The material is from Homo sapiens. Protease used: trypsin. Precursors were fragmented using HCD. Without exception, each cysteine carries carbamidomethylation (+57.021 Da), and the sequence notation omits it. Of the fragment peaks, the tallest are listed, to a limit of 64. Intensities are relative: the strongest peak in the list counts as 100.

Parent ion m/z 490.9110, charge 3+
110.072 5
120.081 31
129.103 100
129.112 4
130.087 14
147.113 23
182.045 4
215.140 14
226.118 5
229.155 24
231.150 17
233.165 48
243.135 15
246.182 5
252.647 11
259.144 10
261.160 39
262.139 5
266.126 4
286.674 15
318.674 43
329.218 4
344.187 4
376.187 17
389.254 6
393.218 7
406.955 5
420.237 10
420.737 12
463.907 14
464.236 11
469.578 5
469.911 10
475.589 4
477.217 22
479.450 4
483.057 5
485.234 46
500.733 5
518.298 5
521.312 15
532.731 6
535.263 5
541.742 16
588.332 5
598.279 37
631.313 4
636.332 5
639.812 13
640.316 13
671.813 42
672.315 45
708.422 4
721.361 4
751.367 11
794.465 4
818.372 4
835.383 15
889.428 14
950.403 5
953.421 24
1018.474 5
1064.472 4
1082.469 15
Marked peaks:
  129.103 y1-H2O
  485.234 prec-NH3 3+
  672.315 y11 2+ isotope
  318.674 y5 2+
  671.813 y11 2+
  261.160 y4 2+
  598.279 y10 2+
  120.081 immonium F
  953.421 y8
  229.155 y2-NH3
  147.113 y1
  477.217 y8 2+
  376.187 y6 2+
  541.742 y9 2+
  243.135 int LE
  521.312 y4
  286.674 y5-CH4SO 2+
  1082.469 y9
  835.383 b7
  130.087 y1-NH3
  889.428 y8-CH4SO
  215.140 int LE-CO
  640.316 y11-CH4SO 2+ isotope
  639.812 y11-CH4SO 2+
  751.367 y6
  252.647 y4-NH3 2+
  259.144 b2-NH3
  393.218 y3
  389.254 b3
  532.731 y9-H2O 2+
  950.403 b8
  246.182 y2
  518.298 b4
  1018.474 y9-CH4SO
  469.578 prec-CH4SO 3+
  344.187 y6-CH4SO 2+
  329.218 y3-CH4SO
Best match: KFLESDDDKM(ox)VK, probability 99%
Modified residues: oxidation on M10 | Molecular formula: C63H103N15O23S | Calculated mass: 1469.7072 Da | Mass error: +2.7 ppm | Bond coverage: 10 of 11 | Protein match: Cyclin-dependent kinase-like 2 (CDKL2, Q92772) | Organism: Homo sapiens | Observed mass: 1469.711 Da